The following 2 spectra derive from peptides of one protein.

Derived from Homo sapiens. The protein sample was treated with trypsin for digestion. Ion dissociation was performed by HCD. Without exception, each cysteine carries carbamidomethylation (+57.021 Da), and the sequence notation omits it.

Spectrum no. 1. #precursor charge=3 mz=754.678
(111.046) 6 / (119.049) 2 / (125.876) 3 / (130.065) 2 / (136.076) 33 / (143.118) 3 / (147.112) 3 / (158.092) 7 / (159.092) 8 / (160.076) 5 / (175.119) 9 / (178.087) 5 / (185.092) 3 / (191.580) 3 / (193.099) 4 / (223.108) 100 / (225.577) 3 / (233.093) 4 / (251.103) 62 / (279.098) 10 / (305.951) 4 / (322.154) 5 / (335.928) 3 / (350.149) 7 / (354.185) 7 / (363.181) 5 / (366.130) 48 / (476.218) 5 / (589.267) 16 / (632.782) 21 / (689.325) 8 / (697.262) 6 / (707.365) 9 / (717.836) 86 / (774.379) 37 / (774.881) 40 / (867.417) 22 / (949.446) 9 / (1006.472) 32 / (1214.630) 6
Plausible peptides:
1. SYDYWLGLSPEEDSTRGMR 0.99
Peaks accounted for:
mz,ion
136.076,imm(Y)
158.092,y1-NH3
159.092,imm(W)
175.119,y1
185.092,int. SP
223.108,a2
233.093,b2-H2O
251.103,b2
279.098,int. YD
322.154,int. YW-CO
350.149,int. YW
354.185,y6(2+)
363.181,y3
366.130,b3
476.218,y8(2+)
589.267,y10(2+)
632.782,y11(2+)
689.325,y12(2+)
697.262,b5-H2O
707.365,y6
717.836,y13(2+)
774.379,y14(2+)
774.881,y14(2+)+i
867.417,y15(2+)
1006.472,y17(2+)

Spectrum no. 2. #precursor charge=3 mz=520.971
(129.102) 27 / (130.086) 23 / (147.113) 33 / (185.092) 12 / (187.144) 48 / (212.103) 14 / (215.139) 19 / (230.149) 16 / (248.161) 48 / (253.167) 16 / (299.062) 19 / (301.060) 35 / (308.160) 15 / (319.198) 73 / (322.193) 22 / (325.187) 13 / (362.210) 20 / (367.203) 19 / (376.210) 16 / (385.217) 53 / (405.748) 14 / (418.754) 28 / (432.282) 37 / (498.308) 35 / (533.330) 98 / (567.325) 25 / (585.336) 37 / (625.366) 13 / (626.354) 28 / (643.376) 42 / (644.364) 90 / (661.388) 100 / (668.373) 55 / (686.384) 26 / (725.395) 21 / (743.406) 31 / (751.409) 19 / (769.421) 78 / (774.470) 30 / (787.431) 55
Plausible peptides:
1. IRN[Deamidated]LSTTLQTIATK 0.99
Peaks accounted for:
mz,ion
129.102,y1-H2O
130.086,y1-NH3
147.113,y1
187.144,int. TL-CO
215.139,int. TL
230.149,y2-H2O
248.161,y2
253.167,b2-NH3
319.198,y3
322.193,y6-H2O(2+)
385.217,b3
432.282,y4
498.308,b4
533.330,y5
567.325,b5-H2O
585.336,b5
643.376,y6-H2O
644.364,y6-NH3
661.388,y6
668.373,b6-H2O
686.384,b6
769.421,b7-H2O
774.470,y7
787.431,b7

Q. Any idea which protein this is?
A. C-type lectin domain family 12 member A (CLEC12A, Q5QGZ9).

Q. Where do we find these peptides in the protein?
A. IRNLSTTLQTIATK (103-116), SYDYWLGLSPEEDSTRGMR (186-204).

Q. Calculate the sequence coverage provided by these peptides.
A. The protein has 265 residues and they cover 33 of them (12%).